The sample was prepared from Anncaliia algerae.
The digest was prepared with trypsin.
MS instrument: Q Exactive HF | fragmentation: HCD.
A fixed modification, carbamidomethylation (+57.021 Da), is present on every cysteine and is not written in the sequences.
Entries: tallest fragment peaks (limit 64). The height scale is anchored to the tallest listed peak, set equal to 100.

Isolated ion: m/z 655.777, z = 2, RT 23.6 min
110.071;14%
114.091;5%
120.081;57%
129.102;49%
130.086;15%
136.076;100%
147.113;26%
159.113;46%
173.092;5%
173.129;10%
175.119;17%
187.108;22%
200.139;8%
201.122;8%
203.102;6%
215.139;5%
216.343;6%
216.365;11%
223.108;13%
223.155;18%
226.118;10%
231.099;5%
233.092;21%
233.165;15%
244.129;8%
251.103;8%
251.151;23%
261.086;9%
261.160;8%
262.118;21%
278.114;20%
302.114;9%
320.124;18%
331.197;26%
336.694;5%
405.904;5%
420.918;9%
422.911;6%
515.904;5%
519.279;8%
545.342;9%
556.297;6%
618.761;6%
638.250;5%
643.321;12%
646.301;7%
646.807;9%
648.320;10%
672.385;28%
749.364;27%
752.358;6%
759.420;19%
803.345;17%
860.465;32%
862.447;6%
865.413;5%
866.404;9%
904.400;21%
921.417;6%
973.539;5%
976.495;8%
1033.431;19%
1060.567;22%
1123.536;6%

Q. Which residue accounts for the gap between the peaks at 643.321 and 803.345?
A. Delta = 160.024; match: cysteine (C) with carbamidomethylation (residue mass 160.031).

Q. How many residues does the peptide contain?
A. 10 residues in total.

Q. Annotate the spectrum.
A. 120.081 -> immonium F, 136.076 -> immonium Y, 175.119 -> y1, 261.086 -> b2-NH3, 278.114 -> b2, 643.321 -> y5, 803.345 -> y6, 904.400 -> y7

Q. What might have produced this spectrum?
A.
* YNETCSFFSR | 99%

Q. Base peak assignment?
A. m/z 136.076 is due to immonium Y, that is, the immonium ion of tyrosine.

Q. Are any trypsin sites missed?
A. It has none.